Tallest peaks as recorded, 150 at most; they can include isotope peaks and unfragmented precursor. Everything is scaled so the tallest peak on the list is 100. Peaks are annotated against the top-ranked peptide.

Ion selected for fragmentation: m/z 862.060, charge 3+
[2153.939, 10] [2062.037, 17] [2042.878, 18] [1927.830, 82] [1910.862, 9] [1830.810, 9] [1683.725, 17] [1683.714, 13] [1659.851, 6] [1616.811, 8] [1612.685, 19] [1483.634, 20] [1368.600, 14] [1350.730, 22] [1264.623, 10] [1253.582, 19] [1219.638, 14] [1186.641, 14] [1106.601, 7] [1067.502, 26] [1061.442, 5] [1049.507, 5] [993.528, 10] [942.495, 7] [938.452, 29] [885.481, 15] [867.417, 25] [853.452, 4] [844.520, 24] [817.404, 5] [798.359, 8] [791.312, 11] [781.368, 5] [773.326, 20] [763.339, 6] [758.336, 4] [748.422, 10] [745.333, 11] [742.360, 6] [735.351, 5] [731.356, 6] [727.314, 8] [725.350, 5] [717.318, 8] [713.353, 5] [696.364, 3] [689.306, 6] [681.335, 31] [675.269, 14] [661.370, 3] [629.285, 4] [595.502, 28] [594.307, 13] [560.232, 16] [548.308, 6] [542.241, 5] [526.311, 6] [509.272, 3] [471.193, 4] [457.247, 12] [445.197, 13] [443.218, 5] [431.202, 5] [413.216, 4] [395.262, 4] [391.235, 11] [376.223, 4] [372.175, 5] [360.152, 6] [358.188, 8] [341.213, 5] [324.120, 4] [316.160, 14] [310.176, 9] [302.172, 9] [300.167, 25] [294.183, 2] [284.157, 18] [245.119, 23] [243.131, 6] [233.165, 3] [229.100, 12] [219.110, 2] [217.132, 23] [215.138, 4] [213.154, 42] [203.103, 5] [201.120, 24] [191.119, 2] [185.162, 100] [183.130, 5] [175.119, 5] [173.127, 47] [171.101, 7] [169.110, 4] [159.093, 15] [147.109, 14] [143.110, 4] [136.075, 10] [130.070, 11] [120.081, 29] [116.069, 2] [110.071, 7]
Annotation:
310.176,y2
457.247,y3
594.307,y4
681.335,y5
867.417,y6
938.452,y7
1067.502,y8
1253.582,y9
1368.600,y10
1483.634,y11
1612.685,y12
1683.714,y13
1830.810,y14
1927.830,y15
2042.878,y16
1049.507,y8-18
395.262,b4-18
185.162,a2
445.197,internal SIED
675.269,internal PFAEDD
110.071,imm H
120.081,imm F
136.075,imm Y
159.093,imm W
Rank 1: IVSIEDPFAEDDWEAWSHFYK
Match probability: 0.99
Chemical formula: C122H162N26O37 | Bonds covered: 15 of 20 | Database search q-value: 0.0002 | Termini: one end was not made by the enzyme

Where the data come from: The digestion used trypsin.